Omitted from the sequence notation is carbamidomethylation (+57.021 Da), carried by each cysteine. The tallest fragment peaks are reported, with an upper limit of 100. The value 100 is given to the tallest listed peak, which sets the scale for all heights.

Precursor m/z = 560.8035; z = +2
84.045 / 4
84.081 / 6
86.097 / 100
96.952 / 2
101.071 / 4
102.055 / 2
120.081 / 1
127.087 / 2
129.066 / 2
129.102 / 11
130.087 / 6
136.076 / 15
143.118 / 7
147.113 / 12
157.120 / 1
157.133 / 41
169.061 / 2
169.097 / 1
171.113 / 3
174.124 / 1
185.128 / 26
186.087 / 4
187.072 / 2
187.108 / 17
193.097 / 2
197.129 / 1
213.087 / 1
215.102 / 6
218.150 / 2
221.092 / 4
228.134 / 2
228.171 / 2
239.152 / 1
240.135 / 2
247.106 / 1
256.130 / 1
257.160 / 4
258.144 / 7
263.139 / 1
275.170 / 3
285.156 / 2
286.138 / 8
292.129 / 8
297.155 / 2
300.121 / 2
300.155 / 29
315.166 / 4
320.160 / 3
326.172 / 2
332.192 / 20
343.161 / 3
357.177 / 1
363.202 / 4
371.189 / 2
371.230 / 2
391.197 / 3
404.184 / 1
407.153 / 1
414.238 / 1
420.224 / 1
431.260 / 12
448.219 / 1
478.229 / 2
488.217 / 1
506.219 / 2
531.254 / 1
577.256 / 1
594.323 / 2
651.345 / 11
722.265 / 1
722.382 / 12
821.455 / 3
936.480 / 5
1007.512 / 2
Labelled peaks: 147.113 = y1+, 275.170 = y2+, 332.192 = y3+, 431.260 = y4+, 594.323 = y5+, 651.345 = y6+, 326.172 = y6++, 722.382 = y7+, 821.455 = y8+, 936.480 = y9+, 1007.512 = y10+, 185.128 = b2+, 300.155 = b3+, 129.102 = y1-H2O+, 130.087 = y1-NH3+, 257.160 = y2-H2O+, 258.144 = y2-NH3+, 315.166 = y3-NH3+, 414.238 = y4-NH3+, 157.133 = a2+, 129.066 = internal AG, 143.118 = internal VA-CO, 171.113 = internal VA, 186.087 = internal GQ, 187.072 = internal AD, 187.108 = internal DV-CO, 193.097 = internal GY-CO, 215.102 = internal DV, 221.092 = internal GY, 228.134 = internal VAG, 263.139 = internal YV, 285.156 = internal VGQ, 286.138 = internal ADV, 292.129 = internal AGY, 320.160 = internal GYV, 343.161 = internal DVAG, 357.177 = internal ADVA, 391.197 = internal VAGY, 448.219 = internal YVGQ, 84.045 = Q-NH3 immonium, 84.081 = K-NH3 immonium, 86.097 = L/I immonium, 101.071 = Q immonium, 136.076 = Y immonium
First choice: LADVAGYVGQK
P(correct): 99%
Elemental formula: C50H81N13O16
Calculated mass: 1119.5924 Da
Precursor error: +0.0 ppm
Intensity explained: 90%
Order taken from the database: none

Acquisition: Protein digestion was performed with trypsin. The experiment used HCD for fragmentation.